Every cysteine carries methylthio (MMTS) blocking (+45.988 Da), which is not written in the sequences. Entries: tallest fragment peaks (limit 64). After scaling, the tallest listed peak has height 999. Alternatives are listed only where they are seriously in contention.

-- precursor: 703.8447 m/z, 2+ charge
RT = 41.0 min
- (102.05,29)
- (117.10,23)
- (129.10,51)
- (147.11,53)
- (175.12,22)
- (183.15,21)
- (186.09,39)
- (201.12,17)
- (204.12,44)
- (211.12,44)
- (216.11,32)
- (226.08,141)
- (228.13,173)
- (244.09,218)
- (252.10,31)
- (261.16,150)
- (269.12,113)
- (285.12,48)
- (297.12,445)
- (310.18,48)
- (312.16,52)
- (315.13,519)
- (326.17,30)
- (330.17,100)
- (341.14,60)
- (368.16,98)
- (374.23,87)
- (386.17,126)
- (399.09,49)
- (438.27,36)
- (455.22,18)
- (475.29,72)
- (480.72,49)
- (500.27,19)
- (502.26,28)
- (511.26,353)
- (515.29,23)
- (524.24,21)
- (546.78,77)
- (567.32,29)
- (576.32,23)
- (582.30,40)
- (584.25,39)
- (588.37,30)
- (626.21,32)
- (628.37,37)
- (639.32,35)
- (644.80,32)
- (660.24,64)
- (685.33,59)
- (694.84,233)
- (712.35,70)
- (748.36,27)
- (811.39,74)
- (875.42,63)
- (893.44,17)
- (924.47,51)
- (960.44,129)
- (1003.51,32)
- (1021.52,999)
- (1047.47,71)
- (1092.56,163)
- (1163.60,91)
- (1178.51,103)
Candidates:
1. ENAAPLDEEKYK 99%
Modifications: none
Chemical formula: C61H95N15O23
Calculated monoisotopic mass: 1405.6725 Da
Bonds covered: 10 of 11
Organism: Heligmosomoides polygyrus
Residues whose order the peaks leave open: D7-E8
Matched peaks: y(1)+ at 147.11, y(2)+ at 310.18, y(3)+ at 438.27, y(4)+ at 567.32, y(6)+ at 811.39, y(7)+ at 924.47, y(8)+ at 1021.52, y(8)++ at 511.26, y(9)+ at 1092.56, y(9)++ at 546.78, y(10)+ at 1163.60, y(10)++ at 582.30, y(11)++ at 639.32, b(2)+ at 244.09, b(3)+ at 315.13, b(4)+ at 386.17, y(8)-H2O+ at 1003.51, y(8)-H2O++ at 502.26, b(2)-H2O+ at 226.08, b(3)-H2O+ at 297.12, b(4)-H2O+ at 368.16, a(1)+ at 102.05, precursor-H2O++ at 694.84, internal-PLD at 326.17, internal-PLDEE at 584.25, internal-PLDEEK at 712.35

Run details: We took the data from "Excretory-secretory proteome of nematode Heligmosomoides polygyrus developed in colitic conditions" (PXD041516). Sampled organism(s): Heligmosomoides polygyrus bakeri. Enzyme used for proteolysis: trypsin. For these measurements the instrument was LTQ Orbitrap Elite.